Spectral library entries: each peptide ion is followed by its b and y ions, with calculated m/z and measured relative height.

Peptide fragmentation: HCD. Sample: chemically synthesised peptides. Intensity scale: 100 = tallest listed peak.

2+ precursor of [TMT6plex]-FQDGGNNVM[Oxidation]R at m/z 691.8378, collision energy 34
175.119 41 y1
322.154 3 y2
377.239 34 b1
421.223 2 y3
505.297 16 b2
535.266 2 y4
620.324 100 b3
677.346 4 b4
734.367 4 b5
763.352 24 y7
848.410 6 b6
878.378 3 y8
962.453 12 b7
1006.437 4 y9
1061.521 9 b8
1208.557 2 b9

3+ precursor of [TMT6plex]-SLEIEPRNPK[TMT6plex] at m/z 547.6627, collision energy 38
237.168 2 y2^2
317.202 4 b1
376.276 4 y1
420.766 100 y5^2
430.286 3 b2
473.328 15 y2
527.808 5 b7^2
541.830 9 y7^2
559.329 19 b3
584.830 3 b8^2
587.371 6 y3
606.351 1 y8^2
662.893 2 y9^2
672.413 10 b4
801.456 22 b5

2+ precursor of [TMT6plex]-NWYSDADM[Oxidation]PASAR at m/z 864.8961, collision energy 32
175.119 27 y1
246.156 4 y2
333.188 5 y3
344.213 46 b1
501.278 18 y5
530.292 32 b2
648.313 31 y6
693.356 23 b3
763.340 2 y7
780.388 8 b4
834.377 13 y8
895.415 54 b5
966.452 9 b6
1036.436 8 y10
1081.479 100 b7
1199.500 7 y11
1228.514 11 b8
1385.579 5 y12